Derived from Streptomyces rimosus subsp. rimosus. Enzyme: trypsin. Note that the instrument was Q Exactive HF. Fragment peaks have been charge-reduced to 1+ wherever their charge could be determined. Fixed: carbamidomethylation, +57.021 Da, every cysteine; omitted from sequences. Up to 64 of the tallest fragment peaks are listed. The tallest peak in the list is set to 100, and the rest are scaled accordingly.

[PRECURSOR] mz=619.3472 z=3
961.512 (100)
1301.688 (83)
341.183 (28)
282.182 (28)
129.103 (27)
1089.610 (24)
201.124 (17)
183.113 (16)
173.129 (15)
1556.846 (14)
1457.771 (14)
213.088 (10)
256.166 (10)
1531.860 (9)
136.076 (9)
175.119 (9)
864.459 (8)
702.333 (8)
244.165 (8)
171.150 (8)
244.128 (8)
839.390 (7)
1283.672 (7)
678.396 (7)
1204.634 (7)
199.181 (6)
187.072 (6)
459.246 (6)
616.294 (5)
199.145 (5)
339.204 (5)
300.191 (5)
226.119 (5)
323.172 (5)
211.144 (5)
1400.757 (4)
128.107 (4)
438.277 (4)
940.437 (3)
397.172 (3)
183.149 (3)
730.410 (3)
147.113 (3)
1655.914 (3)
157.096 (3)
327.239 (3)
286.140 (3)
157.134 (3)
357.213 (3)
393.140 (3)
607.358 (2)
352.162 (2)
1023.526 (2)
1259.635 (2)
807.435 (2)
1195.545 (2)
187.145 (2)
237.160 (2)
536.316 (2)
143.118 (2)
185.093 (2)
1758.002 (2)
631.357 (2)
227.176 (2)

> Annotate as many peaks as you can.
175.119,y1
536.316,y4
607.358,y5
678.396,y6
807.435,y7
864.459,y8
961.512,y9
1089.610,y10
1204.634,y11
1301.688,y12
1400.757,y13
1457.771,y14
1556.846,y15
1655.914,y16
201.124,b2
300.191,b3
1283.672,y12-18
183.113,b2-18
282.182,b3-18
438.277,b5-18
173.129,a2
129.103,internal VG-28
157.096,internal VG
171.150,internal VV-28
185.093,internal PD-28
187.072,internal GE
199.145,internal VV
213.088,internal PD
244.128,internal DK
256.166,internal VVG
341.183,internal PDK
357.213,internal TVVG

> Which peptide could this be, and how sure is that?
VTVVGVPDKPGEAATIFR, probability 99%

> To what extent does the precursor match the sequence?
Calculated m/z 619.3474 implies an error of -0.3 ppm.

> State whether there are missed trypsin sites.
No missed sites.

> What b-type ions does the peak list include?
b2 and b3.